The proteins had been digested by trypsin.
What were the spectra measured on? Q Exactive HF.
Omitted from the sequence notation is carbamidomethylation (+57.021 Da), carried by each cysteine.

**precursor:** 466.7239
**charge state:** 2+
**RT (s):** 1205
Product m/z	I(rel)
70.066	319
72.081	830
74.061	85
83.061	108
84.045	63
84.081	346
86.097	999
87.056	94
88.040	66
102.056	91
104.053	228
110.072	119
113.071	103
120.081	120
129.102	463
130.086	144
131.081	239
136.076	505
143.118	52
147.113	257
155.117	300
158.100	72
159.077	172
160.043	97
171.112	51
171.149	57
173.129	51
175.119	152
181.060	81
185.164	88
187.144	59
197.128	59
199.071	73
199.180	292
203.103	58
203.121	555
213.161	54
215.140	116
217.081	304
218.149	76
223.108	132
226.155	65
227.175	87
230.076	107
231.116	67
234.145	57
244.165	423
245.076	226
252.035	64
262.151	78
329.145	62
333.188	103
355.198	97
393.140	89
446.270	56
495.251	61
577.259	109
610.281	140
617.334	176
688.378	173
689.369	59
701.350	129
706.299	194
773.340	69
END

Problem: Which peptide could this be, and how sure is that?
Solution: DEAGNITGR
Confidence: 0.98

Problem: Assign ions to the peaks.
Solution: imm T at 74.061, imm E-H2O at 84.045, imm L/I at 86.097, imm N at 87.056, a1 at 88.040, imm E at 102.056, y1 at 175.119, a2 at 217.081, b2 at 245.076, y3 at 333.188, y4 at 446.270, y6 at 617.334, y7 at 688.378

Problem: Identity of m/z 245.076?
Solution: Identity of m/z 245.076: b2 - the first 2 residues (DE), charge 1+.

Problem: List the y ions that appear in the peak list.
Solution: y1, y3, y4, y6 and y7.

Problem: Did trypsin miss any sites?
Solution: No, none.

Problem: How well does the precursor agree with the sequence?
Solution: The m/z should be 466.7252 in theory, so the error is -2.9 ppm.